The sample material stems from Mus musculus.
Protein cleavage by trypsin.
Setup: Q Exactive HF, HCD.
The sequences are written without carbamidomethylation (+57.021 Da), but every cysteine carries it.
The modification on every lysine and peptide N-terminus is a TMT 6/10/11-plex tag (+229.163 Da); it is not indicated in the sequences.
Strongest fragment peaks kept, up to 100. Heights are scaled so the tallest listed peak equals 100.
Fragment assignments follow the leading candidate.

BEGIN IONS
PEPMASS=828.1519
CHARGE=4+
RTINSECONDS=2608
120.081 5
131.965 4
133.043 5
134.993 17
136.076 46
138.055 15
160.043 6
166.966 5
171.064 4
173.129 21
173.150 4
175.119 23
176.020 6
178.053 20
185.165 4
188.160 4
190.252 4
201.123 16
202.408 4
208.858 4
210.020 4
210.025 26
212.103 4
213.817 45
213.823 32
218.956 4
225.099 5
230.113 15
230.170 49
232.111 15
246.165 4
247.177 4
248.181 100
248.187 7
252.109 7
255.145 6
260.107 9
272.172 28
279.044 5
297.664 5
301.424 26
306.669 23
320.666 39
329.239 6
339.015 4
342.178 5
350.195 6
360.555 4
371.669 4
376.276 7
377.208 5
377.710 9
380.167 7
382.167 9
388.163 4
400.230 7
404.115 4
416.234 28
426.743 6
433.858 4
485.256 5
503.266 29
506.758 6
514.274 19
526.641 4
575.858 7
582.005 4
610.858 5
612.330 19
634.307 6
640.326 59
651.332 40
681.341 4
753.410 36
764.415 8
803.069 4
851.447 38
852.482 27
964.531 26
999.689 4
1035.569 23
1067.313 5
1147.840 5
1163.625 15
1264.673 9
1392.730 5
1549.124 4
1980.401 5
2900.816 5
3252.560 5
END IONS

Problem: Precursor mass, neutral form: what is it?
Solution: The calculation (m/z − 1.00728) × 4 returns 3308.578 Da.

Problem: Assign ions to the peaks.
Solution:
175.119: y1 +R
272.172: y2 +P
400.230: y3 +Q
514.274: y4 +N
651.332: y5 +H
764.415: y6 +I
851.447: y7 +S
964.531: y8 +I
1035.569: y9 +A
1163.625: y10 +Q
1264.673: y11 +T
1392.730: y12 +Q
416.234: b2 +AD
503.266: b3 +S
640.326: b4 +H
320.666: b4²⁺
753.410: b5 +L
377.208: b5²⁺
852.482: b6 +V
426.743: b6²⁺
506.758: b7²⁺ +C
255.145: y2-NH3
634.307: y5-NH3
485.256: b3-H2O
612.330: a4
173.129: internal IS-CO
201.123: internal IS
212.103: internal QT-H2O
225.099: internal SH
230.113: internal QT
232.111: internal VC-CO
252.109: internal HN
260.107: internal VC
342.178: internal VQN
380.167: internal HNQ
388.163: internal CVQ
133.043: Imm-C(cam)
136.076: Imm-Y
230.170: whole tag

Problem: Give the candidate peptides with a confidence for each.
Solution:
#1 ADSHLVCVQNDDGNYQTQAISIHNQPR (prob. 0.99)